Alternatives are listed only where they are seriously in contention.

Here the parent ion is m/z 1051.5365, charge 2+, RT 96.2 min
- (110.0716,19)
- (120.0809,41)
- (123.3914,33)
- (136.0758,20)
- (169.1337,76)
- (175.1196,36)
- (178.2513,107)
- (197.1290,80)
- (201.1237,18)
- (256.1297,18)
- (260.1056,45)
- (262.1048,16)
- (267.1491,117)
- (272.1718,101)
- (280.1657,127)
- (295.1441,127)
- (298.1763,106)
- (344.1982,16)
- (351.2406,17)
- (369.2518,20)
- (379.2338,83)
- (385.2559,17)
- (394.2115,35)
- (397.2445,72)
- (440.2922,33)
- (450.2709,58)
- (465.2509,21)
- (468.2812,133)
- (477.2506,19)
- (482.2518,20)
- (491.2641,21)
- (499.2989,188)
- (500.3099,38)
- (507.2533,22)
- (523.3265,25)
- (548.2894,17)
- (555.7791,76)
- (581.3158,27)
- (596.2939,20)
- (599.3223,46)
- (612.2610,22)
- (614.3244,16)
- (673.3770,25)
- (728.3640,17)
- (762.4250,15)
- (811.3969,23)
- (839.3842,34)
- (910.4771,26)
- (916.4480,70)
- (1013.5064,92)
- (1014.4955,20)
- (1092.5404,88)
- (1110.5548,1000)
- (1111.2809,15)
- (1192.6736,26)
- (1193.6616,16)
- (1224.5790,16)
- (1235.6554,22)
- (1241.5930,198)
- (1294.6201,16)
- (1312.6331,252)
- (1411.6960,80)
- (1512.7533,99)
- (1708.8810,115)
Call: FFVPVTVAMPPGSSADNLPR
Confidence in the match: 0.90
Other contenders: none
Modifications: none; Explained intensity: 80%; Bonds covered: 15 of 19; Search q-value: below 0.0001; Measured neutral mass: 2101.058 Da
Fragment annotation:
120.0809	imm(F)
169.1337	internal VP-28
175.1196	y1
197.1290	internal VP
201.1237	internal VT
267.1491	a2
272.1718	y2
280.1657	internal PVT-18
295.1441	b2
298.1763	internal PVT
344.1982	internal FVP
385.2559	y3
394.2115	b3
397.2445	internal VPVT
468.2812	internal PVTVA
491.2641	b4
499.2989	y4
507.2533	y10^2+
555.7791	y11^2+
599.3223	internal PVTVAM
614.3244	y5
673.3770	b6-18
916.4480	y9
1013.5064	y10
1092.5404	y11-18
1110.5548	y11
1224.5790	y12-17
1241.5930	y12
1294.6201	y13-18
1312.6331	y13
1411.6960	y14
1512.7533	y15
1708.8810	y17

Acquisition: Sample: Moorella thermoacetica ATCC 39073. Experimental condition: strain: ATCC 39073. Digestion of the proteins employed trypsin. Instrument: Orbitrap Fusion Lumos; fragmentation: HCD.